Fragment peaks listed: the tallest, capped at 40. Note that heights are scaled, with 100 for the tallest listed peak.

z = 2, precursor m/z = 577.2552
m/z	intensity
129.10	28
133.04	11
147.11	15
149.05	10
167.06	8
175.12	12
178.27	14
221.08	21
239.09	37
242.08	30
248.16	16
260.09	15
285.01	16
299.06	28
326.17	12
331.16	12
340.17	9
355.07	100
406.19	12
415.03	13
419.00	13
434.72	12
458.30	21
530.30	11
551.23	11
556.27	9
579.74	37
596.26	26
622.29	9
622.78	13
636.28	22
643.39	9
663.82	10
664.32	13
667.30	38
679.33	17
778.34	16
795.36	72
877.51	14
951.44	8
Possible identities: {"DSGVQAC[Carbamidomethyl]FNR": "high, 99%"}
Modifications: carbamidomethylation on C7
Formula: C46H72N16O17S
Intensity explained: 26%
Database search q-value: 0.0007
Protein match: Guanine nucleotide-binding protein G(i) subunit alpha-1 (Gnai1, B2RSH2)
Position in protein: 133-142
Precursor neutral mass: 1152.496 Da
Labelled peaks:
129.10	28	n/a
133.04	11	C(cam) immonium
147.11	15	n/a
149.05	10	n/a
167.06	8	n/a
175.12	12	y1
178.27	14	n/a
221.08	21	n/a
239.09	37	n/a
242.08	30	b3-H2O
248.16	16	n/a
260.09	15	b3
285.01	16	n/a
299.06	28	n/a
326.17	12	n/a
331.16	12	n/a
340.17	9	n/a
355.07	100	n/a
406.19	12	n/a
415.03	13	n/a
419.00	13	n/a
434.72	12	n/a
458.30	21	n/a
530.30	11	n/a
551.23	11	n/a
556.27	9	n/a
579.74	37	n/a
596.26	26	y4
622.29	9	n/a
622.78	13	n/a
636.28	22	n/a
643.39	9	n/a
663.82	10	n/a
664.32	13	n/a
667.30	38	y5
679.33	17	n/a
778.34	16	n/a
795.36	72	y6
877.51	14	n/a
951.44	8	y8

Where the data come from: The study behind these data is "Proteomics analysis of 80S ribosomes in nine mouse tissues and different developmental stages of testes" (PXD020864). Organism: Mus musculus. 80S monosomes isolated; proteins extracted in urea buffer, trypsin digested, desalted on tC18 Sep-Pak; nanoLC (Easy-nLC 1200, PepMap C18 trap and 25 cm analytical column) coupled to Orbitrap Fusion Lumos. Experimental condition: material: brain; time: adult; extract: 80S ribosome (monosome) proteins. The protease here was trypsin. Run on Orbitrap Fusion Lumos, fragmented with HCD.